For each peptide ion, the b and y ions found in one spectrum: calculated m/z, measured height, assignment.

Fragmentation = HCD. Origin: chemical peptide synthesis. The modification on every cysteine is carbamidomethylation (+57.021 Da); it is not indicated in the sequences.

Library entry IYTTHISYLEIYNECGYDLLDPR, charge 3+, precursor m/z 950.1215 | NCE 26
175.119 3 y1
272.172 100 y2
277.155 3 b2
387.199 10 y3
500.283 2 y4
554.758 3 y9^2
611.311 10 b10^2
613.367 7 y5
667.853 2 b11^2
728.394 15 y6
729.393 8 b6
816.425 3 b7
870.928 8 b14^2
891.457 6 y7
948.479 23 y8
979.488 10 b8
1092.572 13 b9
1108.509 22 y9
1118.499 6 b18^2
1221.615 43 b10
1237.552 8 y10
1334.699 23 b11
1351.595 12 y11
1497.762 8 b12
1514.658 6 y12
1740.848 3 b14

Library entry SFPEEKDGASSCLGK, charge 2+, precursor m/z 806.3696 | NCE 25
147.113 1 y1
204.134 3 y2
235.108 2 b2
317.218 1 y3
564.281 1 y5
651.313 2 y6
689.319 100 y13^2
762.854 4 y14^2
779.372 5 y8
833.368 4 b7
894.399 6 y9
1022.494 4 y10
1151.536 3 y11
1377.631 5 y13

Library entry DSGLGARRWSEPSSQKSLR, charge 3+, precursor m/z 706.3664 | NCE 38
175.119 100 y1
203.066 13 b2
260.088 15 b3
288.203 8 y2
359.714 5 y6^2
373.172 3 b4
375.235 15 y3
403.230 5 y7^2
407.220 15 b8^2
451.756 28 y8^2
503.330 18 y4
543.776 8 b10^2
608.297 36 b11^2
631.389 13 y5
657.331 5 b7
718.421 23 y6
730.884 8 y12^2
743.855 5 b14^2
805.453 28 y7
807.885 13 b15^2
871.932 13 b16^2
902.505 92 y8
915.448 8 b17^2
971.990 5 b18^2
1031.548 5 y9
1118.580 8 y10
1304.659 5 y11

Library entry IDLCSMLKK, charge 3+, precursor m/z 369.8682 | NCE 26
147.113 16 y1
229.118 27 b2
275.208 18 y2
383.701 37 y6^2
388.292 14 y3
440.243 41 y7^2
497.757 74 y8^2
519.332 11 y4
606.364 56 y5
720.305 2 b6
766.395 100 y6
879.479 2 y7

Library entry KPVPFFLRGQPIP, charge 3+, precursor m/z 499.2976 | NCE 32
116.071 40 y1
226.155 3 b2
325.223 13 b3
422.276 4 b4
521.813 3 b9^2
569.345 6 b5
585.843 100 b10^2
586.335 61 y10^2
634.369 14 b11^2
690.911 10 b12^2
716.413 2 b6

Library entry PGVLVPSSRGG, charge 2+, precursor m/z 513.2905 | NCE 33
155.081 28 b2
254.150 48 b3
280.643 1 y6^2
367.234 41 b4
463.226 2 y5
466.302 14 b5
560.279 100 y6
659.347 24 y7
772.431 18 y8
871.500 3 y9
928.521 6 y10

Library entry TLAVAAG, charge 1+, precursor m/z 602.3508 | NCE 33
147.076 5 y2
215.139 43 b2
218.114 8 y3
286.176 100 b3
317.182 5 y4
385.245 20 b4
388.219 1 y5
456.282 10 b5
527.319 2 b6

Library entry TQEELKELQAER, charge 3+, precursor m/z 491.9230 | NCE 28
175.119 6 y1
230.114 31 b2
304.162 3 y2
308.674 1 y5^2
359.156 3 b3
375.199 16 y3
429.714 1 b7^2
437.243 12 y7^2
486.256 18 b8^2
488.199 2 b4
493.785 21 y8^2
503.257 18 y4
558.306 14 y9^2
601.283 1 b5
616.341 15 y5
622.828 100 y10^2
686.857 8 y11^2
745.384 20 y6
858.420 2 b7
873.479 6 y7
986.563 2 y8

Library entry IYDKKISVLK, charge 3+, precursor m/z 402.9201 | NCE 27
147.113 12 y1
260.197 7 y2
277.155 3 b2
359.265 2 y3
381.231 1 b6^2
392.182 3 b3
408.289 23 y7^2
446.297 9 y4
465.803 26 y8^2
547.334 100 y9^2
559.381 11 y5
648.372 5 b5
687.476 12 y6
815.571 4 y7
930.598 2 y8
947.556 7 b8

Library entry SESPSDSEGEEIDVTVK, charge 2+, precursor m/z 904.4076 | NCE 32
147.113 24 y1
217.082 60 b2
246.181 19 y2
304.114 17 b3
347.229 44 y3
446.297 30 y4
561.324 33 y5
603.226 5 b6
674.408 15 y6
752.854 100 y14^2
796.370 23 y15^2
803.451 26 y7
932.494 12 y8
989.515 77 y9
1118.558 31 y10
1205.590 36 y11
1320.617 34 y12
1407.649 43 y13
1504.701 25 y14

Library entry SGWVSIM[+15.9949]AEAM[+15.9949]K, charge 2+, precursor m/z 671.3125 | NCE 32
145.061 3 b2
147.113 7 y1
294.148 11 y2
331.140 100 b3
365.185 18 y3
413.196 3 y7^2
430.208 12 b4
456.712 1 y8^2
494.228 7 y4
506.246 3 y9^2
517.241 4 b5
565.265 13 y5
712.300 23 y6
825.384 15 y7
912.417 62 y8
1011.485 23 y9

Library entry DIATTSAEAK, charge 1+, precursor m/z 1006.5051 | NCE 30
147.113 18 y1
218.150 35 y2
229.118 45 b2
300.155 45 b3
347.193 47 y3
401.203 46 b4
418.230 55 y4
505.262 100 y5
606.309 82 y6
660.320 45 b7
707.357 68 y7
778.394 59 y8
789.362 32 b8

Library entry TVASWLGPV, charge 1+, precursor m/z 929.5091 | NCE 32
201.123 41 b2
215.139 100 y2
272.160 74 y3
359.193 50 b4
385.245 25 y4
545.272 24 b5
571.324 10 y5
658.356 20 y6
715.377 9 b7

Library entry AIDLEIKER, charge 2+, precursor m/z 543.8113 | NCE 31
175.119 8 y1
185.128 19 b2
300.155 28 b3
304.162 6 y2
394.237 16 y6^2
413.239 3 b4
432.257 14 y3
451.751 35 y7^2
508.293 14 y8^2
542.282 5 b5
545.341 27 y4
674.383 36 y5
787.467 23 y6
902.494 100 y7
1015.578 2 y8